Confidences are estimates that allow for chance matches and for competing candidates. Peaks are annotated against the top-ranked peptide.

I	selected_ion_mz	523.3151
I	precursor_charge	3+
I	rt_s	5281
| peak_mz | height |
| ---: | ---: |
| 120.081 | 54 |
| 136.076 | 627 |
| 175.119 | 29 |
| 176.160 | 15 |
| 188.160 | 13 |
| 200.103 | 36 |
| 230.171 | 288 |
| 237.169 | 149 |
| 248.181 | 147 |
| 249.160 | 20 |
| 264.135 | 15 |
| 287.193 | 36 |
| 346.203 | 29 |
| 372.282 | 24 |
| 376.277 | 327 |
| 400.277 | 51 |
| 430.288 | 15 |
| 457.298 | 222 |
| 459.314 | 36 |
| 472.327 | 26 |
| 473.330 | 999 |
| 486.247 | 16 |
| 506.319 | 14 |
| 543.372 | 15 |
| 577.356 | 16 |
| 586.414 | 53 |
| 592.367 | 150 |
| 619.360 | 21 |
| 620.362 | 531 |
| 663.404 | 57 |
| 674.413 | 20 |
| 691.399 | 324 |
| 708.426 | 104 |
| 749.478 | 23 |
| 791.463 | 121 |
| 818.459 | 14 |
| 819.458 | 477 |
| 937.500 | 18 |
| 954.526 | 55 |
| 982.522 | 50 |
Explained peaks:
mz,ion
136.076,imm(Y)
200.103,int(AQ)
230.171,intact tag
237.169,y2^2
287.193,b1
372.282,a2
376.277,y1
400.277,b2
457.298,b3
473.330,y2
586.414,y3
592.367,a4
620.362,b4
663.404,a5
691.399,b5
749.478,y4
791.463,a6
819.458,b6
954.526,a7
982.522,b7
Interpretation: (tmt)-GLGYAQYLPK(tmt)
Confidence: very strong, 99%
Close rivals: nothing close
Mods: a TMT 6/10/11-plex tag on the N-terminus and a TMT 6/10/11-plex tag on K10
Matched intensity: 88%
Bond coverage: 9 of 9
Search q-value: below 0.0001
Species: Mus musculus

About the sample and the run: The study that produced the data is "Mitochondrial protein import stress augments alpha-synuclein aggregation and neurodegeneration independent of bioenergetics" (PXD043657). Sample origin: Mus musculus. Sample conditions: material: spinal cord, Triton X-100 insoluble fraction; extract: 0.5% Triton X-100 insoluble fraction. Enzyme: trypsin. Which instrument? Orbitrap Fusion Lumos.